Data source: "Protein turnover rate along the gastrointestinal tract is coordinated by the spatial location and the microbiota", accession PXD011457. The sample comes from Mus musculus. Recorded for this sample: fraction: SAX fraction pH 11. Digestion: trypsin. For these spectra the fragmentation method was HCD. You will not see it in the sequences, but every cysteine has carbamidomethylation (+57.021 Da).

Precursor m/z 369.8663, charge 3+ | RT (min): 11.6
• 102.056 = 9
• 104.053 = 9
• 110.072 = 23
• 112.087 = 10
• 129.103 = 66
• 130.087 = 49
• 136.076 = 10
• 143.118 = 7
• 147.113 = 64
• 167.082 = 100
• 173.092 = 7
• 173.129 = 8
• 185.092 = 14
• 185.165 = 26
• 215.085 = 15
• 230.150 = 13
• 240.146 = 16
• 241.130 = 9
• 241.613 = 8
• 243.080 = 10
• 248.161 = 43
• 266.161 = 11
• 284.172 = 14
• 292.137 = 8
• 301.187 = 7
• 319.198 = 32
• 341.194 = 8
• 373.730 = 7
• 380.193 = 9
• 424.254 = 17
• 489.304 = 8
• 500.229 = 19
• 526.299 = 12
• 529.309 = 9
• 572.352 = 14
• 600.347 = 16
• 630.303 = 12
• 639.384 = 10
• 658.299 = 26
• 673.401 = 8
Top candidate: EMTRTGLATK
Probability correct: 99%
Could also be: -
Mods: none
Theoretical neutral mass: 1106.5754 Da
Error: +1.5 ppm
Cleavages seen: 6 of 9
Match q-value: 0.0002
From protein: Tight junction protein 2 (Tjp2, Q9Z0U1)
Taxon: Mus musculus
Order not fixed by the main ion series: E1-M2, R4-T5, G6-L7
Ions assigned:
y_1	147.113
y_2	248.161
y_3	319.198
y_5	489.304
y_7++	373.730
y_8++	424.254
y_1-H2O	129.103
y_1-NH3	130.087
y_2-H2O	230.150
y_3-H2O	301.187
b_2-H2O	243.080
b_4-H2O	500.229
b_6-H2O	658.299
a_1	102.056
internal AT	173.092
imm(M)	104.053
imm(R-NH3)	112.087